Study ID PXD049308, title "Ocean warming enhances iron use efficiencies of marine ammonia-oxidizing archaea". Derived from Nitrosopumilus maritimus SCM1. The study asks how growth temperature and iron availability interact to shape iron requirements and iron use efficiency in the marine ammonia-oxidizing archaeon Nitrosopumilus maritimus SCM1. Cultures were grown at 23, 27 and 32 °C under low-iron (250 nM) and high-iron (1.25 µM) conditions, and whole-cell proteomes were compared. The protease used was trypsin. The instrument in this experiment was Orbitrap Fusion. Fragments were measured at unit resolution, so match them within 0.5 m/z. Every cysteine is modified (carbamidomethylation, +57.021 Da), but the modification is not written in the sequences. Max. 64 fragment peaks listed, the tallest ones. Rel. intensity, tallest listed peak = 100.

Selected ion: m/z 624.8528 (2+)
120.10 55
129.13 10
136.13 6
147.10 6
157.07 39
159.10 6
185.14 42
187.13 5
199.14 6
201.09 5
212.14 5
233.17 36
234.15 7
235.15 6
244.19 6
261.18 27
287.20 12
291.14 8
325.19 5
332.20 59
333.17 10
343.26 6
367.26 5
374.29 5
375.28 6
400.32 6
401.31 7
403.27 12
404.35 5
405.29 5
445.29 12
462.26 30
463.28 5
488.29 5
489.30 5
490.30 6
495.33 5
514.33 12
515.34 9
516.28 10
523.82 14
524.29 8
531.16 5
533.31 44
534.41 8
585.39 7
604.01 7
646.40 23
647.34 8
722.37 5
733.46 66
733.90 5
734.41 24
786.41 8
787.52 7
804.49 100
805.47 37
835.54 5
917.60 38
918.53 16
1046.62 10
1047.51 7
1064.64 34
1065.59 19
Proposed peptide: AIFLASLAGNGSK
Conf.: confident
Modifications: none
Molecular formula: C56H93N15O17
Precursor mass error: +2.9 ppm
Matched intensity: 72%
Bonds covered: 11 of 12
Organism: Nitrosopumilus maritimus
Observed mass: 1247.691 Da
Residues whose order the peaks leave open: A1-I2
Interpreted peaks: imm. F (120.10); y1-H2O (129.13); y1 (147.10); a2 (157.07); b2 (185.14); y2 (234.15); y3 (291.14); b3 (332.20); y8++ (367.26); y4 (405.29); b4 (445.29); y5 (462.26); y5 13C (463.28); a5 (488.29); b5 or y6-NH3 (516.28); y11-H2O++ (523.82); y6 (533.31); y6 13C (534.41); b6-H2O (585.39); y7 (646.40); y7 13C (647.34); y8 (733.46); y9-H2O (786.41); y9 (804.49); y9 13C (805.47); y10 (917.60); y10 13C (918.53); y11-H2O (1046.62); y11 (1064.64); y11 13C (1065.59)